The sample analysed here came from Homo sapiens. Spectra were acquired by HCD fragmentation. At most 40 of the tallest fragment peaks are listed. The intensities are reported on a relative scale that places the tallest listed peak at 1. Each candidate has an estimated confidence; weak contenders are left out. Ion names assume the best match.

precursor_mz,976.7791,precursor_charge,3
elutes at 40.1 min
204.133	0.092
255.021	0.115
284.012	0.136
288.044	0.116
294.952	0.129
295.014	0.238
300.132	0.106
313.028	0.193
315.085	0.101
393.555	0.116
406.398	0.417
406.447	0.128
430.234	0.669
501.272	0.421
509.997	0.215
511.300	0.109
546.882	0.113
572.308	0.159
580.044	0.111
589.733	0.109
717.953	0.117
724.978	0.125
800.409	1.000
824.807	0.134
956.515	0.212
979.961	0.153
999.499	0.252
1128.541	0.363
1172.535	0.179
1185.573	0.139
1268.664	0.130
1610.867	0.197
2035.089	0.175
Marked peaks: 204.13 = y2, 430.23 = y4, 501.27 = y5, 572.31 = y6, 800.41 = y8, 999.50 = b9, 1128.54 = b10, 1185.57 = b11
Assignment: RSGAQQLEEEGPMEEEEAQPMAAPEGK - 90%
PTMs: none
Formula: C119H190N34O48S2
Theoretical neutral mass: 2927.2913 Da
Bond coverage: 8 of 26
Species: Homo sapiens
Observed mass: 2927.315 Da
Order not fixed by the main ion series: R1-E9, P12-Q19, P20-M21, P24-E25, G26-K27